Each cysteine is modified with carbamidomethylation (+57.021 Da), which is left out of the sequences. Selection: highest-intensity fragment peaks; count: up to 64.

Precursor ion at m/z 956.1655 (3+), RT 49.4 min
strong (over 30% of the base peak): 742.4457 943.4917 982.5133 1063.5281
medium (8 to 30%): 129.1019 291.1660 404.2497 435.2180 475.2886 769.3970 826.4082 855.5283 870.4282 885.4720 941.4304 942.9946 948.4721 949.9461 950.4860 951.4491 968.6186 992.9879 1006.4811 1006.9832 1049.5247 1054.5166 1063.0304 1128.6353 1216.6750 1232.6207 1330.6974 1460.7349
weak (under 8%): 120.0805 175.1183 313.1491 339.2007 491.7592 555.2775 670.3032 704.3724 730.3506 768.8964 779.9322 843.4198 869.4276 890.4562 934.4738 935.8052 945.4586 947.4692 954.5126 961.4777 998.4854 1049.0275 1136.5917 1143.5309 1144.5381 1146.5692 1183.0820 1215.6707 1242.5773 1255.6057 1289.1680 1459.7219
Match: PERVGVCALPGGTLEDSCLLPGLAISGK (good)
Calculated monoisotopic mass: 2865.4729 Da; Precursor error: +0.6 ppm; Bond coverage: 13 of 27; Measured neutral mass: 2865.475 Da; Residues whose order the peaks leave open: P1-A8, P10-G11, G12-L14, P21-L23, S26-K28
Labelled peaks:
y1-H2O 129.1019
y3 291.1660
int PGGT 313.1491
int ALPG 339.2007
y4 404.2497
b8++ 435.2180
y5 475.2886
b9++ 491.7592
int PGGTLE 555.2775
b14++ 704.3724
y8 742.4457
b15++ 768.8964
b15++ M+1 769.3970
b16++ 826.4082
y9 855.5283
b8 869.4276
y19-NH3++ 934.4738
b18-NH3++ 941.4304
y19++ 942.9946
y19++ M+1 943.4917
b18++ 949.9461
precursor-NH3+++ 950.4860
a9 954.5126
y10 968.6186
b9 982.5133
b19++ 1006.4811
b19++ M+1 1006.9832
b20-NH3++ 1054.5166
b20++ 1063.0304
b20++ M+1 1063.5281
y11 1128.6353
b11 1136.5917
y12 1215.6707
y12 M+1 1216.6750
y13 1330.6974

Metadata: Experimental condition: run type: standard. The data were collected using HCD fragmentation. These are synthetic peptides, not a digest.